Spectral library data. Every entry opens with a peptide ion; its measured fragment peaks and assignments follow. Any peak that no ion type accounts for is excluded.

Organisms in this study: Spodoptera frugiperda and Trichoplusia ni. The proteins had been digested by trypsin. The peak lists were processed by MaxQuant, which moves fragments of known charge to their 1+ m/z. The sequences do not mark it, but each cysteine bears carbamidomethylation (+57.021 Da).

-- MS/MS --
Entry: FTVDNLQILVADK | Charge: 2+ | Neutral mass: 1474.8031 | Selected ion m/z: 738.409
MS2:
1227.692/118[y11] 1128.623/258[y10] 1111.601/43[y10-NH3]
1013.595/106[y9] 899.555/104[y8] 786.469/207[y7]
769.446/140[y7-NH3] 768.464/37[y7-H2O] 690.342/30[b6]
673.318/39[b6-NH3] 672.333/21[b6-H2O] 658.413/239[y6]
560.233/65[b5-NH3] 545.328/356[y5] 471.219/134[internal DNLQ]
469.275/68[internal NLQI] 463.219/63[b4] 454.300/53[internal QILV]
445.207/38[b4-H2O] 442.227/59[internal VDNL] 432.244/380[y4]
414.234/41[y4-H2O] 399.224/40[internal LVAD] 356.191/79[internal NLQ]
355.233/151[internal LQI] 343.160/138[internal DNL] 333.176/566[y3]
330.181/130[b3-H2O] 329.145/110[internal VDN] 326.242/41[internal ILV]
316.148/58[y3-NH3] 315.165/48[y3-H2O] 262.139/326[y2]
249.123/404[b2] 244.129/40[y2-H2O] 242.149/161[internal LQ]
231.112/596[b2-H2O] 230.077/130[internal DN] 228.134/49[internal NL]
227.175/71[internal IL] 221.128/725[a2] 215.102/73[internal VD]
214.154/42[internal LQ-CO] 213.159/53[internal LV] 201.123/119[internal TV]
200.139/51[internal NL-CO] 199.180/36[internal IL-CO] 187.107/51[internal VD-CO]
185.165/41[internal LV-CO] 183.112/56[internal TV-H2O] 173.128/282[internal TV-CO]
171.113/21[internal VA] 147.113/283[y1] 130.086/127[y1-NH3]
129.102/195[y1-H2O] 120.081/999[imm F]
Confidence: 0.99

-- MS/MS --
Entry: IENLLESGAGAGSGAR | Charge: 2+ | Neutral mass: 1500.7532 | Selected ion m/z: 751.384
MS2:
1388.676/28[y15] 1259.633/148[y14] 1242.611/24[y14-NH3]
1145.592/140[y13] 1032.507/714[y12] 1014.491/53[y12-H2O]
919.422/999[y11] 901.410/179[y11-H2O] 790.380/805[y10]
773.359/27[y10-NH3] 772.370/28[y10-H2O] 703.348/383[y9]
686.324/26[y9-NH3] 685.342/11[y9-H2O] 646.327/119[y8]
629.302/11[y8-NH3] 583.350/22[b5] 575.290/229[y7]
566.321/16[b5-NH3] 558.265/31[y7-NH3] 555.351/23[a5]
518.269/56[y6] 470.261/193[b4] 453.235/47[b4-NH3]
452.249/26[b4-H2O] 447.231/105[y5] 442.266/148[a4]
430.205/36[y5-NH3] 390.209/31[y4] 373.181/18[y4-NH3]
357.177/791[b3] 356.219/26[internal LLE] 341.218/110[internal NLL]
339.166/94[b3-H2O] 329.182/31[a3] 303.178/33[y3]
286.151/20[y3-NH3] 246.157/15[y2] 244.093/140[internal EN]
243.134/420[b2] 228.134/145[internal NL] 227.175/56[internal LL]
226.082/50[internal EN-H2O] 225.123/12[b2-H2O] 216.098/16[internal SGA]
215.139/195[a2] 200.139/218[internal NL-CO] 199.180/44[internal LL-CO]
175.119/144[y1] 158.093/27[y1-NH3] 157.109/11[y1-H2O]
112.087/13[imm R-NH3]
Confidence: 0.99

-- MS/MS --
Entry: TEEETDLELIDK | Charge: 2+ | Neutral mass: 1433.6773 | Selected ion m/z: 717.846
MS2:
1204.594/164[y10] 1186.585/48[y10-H2O] 1075.553/103[y9]
1057.536/37[y9-H2O] 946.511/166[y8] 845.461/111[y7]
730.435/131[y6] 617.351/117[y5] 599.340/33[y5-H2O]
489.183/20[b4] 488.308/212[y4] 475.167/31[internal EETD]
471.244/73[internal DLEL] 471.173/19[b4-H2O] 459.209/105[internal ETDL]
375.224/189[y3] 360.140/125[b3] 358.161/96[internal DLE]
356.217/72[internal LEL] 342.129/92[b3-H2O] 330.166/51[internal TDL]
262.140/340[y2] 259.092/149[internal EE] 245.113/18[y2-NH3]
244.131/41[y2-H2O] 243.134/135[internal LE] 241.082/136[internal EE-H2O]
231.098/760[b2] 229.118/55[internal DL] 227.176/17[internal LI]
225.123/14[internal LE-H2O] 217.082/52[internal TD] 215.139/103[internal LE-CO]
213.087/130[b2-H2O] 203.103/999[a2] 201.123/49[internal DL-CO]
199.181/23[internal LI-CO] 199.072/19[internal TD-H2O] 189.087/15[internal TD-CO]
147.113/161[y1] 130.086/76[y1-NH3] 129.102/120[y1-H2O]
Confidence: 0.99